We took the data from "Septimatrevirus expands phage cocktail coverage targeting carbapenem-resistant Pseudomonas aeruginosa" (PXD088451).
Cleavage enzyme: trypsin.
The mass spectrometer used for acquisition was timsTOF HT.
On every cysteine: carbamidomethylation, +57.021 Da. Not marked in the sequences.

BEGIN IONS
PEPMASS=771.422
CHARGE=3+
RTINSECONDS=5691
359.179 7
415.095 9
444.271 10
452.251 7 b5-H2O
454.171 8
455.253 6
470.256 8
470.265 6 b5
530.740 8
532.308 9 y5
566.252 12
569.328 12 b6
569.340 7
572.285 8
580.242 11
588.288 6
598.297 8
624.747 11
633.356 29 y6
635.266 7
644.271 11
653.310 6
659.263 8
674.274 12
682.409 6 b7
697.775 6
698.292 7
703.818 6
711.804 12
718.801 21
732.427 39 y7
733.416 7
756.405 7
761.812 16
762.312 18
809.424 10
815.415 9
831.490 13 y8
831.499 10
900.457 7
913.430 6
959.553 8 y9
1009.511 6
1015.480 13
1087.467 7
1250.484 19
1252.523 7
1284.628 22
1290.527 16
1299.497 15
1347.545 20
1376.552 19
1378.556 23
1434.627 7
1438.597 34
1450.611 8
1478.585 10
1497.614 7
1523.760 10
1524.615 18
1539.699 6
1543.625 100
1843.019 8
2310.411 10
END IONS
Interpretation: EGLAVVLEGLEGGEQVVTSGQLK (probable, 90%)
Modified residues: none
Chemical formula: C100H170N26O36
Explained intensity: 16%
Bonds covered: 8 of 22
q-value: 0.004
Measured neutral mass: 2311.244 Da
Order taken from the database: E1-V5, E8-E14, S19-K23